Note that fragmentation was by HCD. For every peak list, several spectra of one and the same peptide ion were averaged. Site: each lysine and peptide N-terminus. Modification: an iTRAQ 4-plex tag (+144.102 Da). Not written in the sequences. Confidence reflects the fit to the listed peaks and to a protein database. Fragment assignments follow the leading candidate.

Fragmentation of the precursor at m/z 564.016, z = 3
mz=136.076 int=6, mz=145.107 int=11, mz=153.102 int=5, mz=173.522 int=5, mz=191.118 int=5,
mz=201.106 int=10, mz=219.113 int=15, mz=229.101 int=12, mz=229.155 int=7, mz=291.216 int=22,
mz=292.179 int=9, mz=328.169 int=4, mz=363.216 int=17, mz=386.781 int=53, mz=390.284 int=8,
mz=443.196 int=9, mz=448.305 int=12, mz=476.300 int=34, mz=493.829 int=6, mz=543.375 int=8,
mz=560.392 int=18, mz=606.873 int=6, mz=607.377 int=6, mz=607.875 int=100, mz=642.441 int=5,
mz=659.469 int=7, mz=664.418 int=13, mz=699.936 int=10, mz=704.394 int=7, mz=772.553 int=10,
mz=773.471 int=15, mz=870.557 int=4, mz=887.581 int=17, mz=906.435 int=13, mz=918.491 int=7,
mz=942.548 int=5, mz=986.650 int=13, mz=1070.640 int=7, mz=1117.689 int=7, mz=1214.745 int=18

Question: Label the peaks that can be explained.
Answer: 291.216 is y1, 659.469 is y4, 772.553 is y5, 386.781 is y5++, 887.581 is y6, 986.650 is y7, 493.829 is y7++, 1117.689 is y8, 1214.745 is y9, 607.875 is y9++, 664.418 is y10++, 699.936 is y11++, 292.179 is b1, 363.216 is b2, 476.300 is b3, 704.394 is b5, 918.491 is b7, 543.375 is y3-NH3, 642.441 is y4-NH3, 870.557 is y6-NH3, 448.305 is a3, 201.106 is int. PM-CO, 229.101 is int. PM, 328.169 is int. PMV, 443.196 is int. PMVD, 145.107 is intact tag

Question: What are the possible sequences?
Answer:
  FALPMVDIVLRK - very strong

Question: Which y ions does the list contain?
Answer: y1, y4, y5, y6, y7, y8, y9, y10 and y11.

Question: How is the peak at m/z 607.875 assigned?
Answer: m/z 607.875 is y9++: the last 9 residues (PMVDIVLRK), charge 2+.